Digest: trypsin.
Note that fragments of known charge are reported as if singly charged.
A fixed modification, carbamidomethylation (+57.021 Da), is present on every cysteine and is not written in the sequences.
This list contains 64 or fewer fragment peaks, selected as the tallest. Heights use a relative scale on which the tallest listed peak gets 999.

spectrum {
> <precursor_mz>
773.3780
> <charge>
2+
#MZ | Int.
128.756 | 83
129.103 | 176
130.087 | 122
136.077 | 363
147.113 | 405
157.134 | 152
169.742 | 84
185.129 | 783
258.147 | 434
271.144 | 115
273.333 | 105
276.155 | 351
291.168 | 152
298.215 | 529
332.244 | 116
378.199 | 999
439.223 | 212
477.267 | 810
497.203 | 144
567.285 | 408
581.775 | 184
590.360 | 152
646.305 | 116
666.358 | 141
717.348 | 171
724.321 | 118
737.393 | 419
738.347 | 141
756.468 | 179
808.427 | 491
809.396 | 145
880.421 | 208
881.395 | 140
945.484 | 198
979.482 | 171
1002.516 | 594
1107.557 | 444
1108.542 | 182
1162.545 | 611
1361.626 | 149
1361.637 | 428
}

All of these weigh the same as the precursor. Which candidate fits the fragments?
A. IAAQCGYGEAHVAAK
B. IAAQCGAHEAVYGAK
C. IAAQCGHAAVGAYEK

The answer is C.

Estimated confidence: 0.99
Ions assigned: y1-H2O = 129.103, y1-NH3 = 130.087, imm(Y) = 136.077, y1 = 147.113, a2 = 157.134, b2 = 185.129, y2-H2O = 258.147, AAQ internal = 271.144, y2 = 276.155, y3 = 439.223, y5 = 567.285, y11++ = 581.775, y6 = 666.358, y7 = 737.393, b7 = 738.347, y8 = 808.427, b8 = 809.396, b9 = 880.421, y9 = 945.484, b10 = 979.482, y10 = 1002.516, b12 = 1107.557, y11 = 1162.545, y13 = 1361.626